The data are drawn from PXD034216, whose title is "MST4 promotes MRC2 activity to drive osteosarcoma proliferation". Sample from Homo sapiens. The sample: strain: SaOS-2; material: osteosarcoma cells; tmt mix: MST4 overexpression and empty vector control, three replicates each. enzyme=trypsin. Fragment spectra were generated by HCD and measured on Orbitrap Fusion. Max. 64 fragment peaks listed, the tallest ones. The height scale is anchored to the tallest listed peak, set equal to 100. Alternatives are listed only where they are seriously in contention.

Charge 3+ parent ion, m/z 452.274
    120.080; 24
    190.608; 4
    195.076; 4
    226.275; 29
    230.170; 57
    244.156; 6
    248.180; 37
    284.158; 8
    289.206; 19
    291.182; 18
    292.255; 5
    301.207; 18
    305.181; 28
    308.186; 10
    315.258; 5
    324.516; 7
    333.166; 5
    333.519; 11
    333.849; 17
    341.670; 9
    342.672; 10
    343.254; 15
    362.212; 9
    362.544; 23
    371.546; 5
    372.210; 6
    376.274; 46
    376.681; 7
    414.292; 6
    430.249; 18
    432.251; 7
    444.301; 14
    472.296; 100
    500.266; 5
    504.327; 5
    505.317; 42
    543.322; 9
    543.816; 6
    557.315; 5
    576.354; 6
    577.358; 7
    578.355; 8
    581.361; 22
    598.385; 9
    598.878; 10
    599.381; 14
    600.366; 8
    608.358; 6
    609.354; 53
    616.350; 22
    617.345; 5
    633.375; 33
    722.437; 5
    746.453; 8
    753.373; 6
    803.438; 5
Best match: (+229.16)-LEHLQEK(+229.16)
How sure: 50%
Other possibilities: (+229.16)-IEHLQEK(+229.16) (50%)
Labelled peaks (first sequence): 376.27 = y1 +K(+229.16) | 505.32 = y2 +E | 633.38 = y3 +Q | 746.45 = y4 +L | 343.25 = b1 +(+229.16)-L | 472.30 = b2 +E | 609.35 = b3 +H | 305.18 = b3++ | 722.44 = b4 +L | 244.16 = y2-H2O++ | 616.35 = y3-NH3 | 308.19 = y3-H2O++ | 315.26 = a1 | 444.30 = a2 | 581.36 = a3 | 230.17 = cleaved tag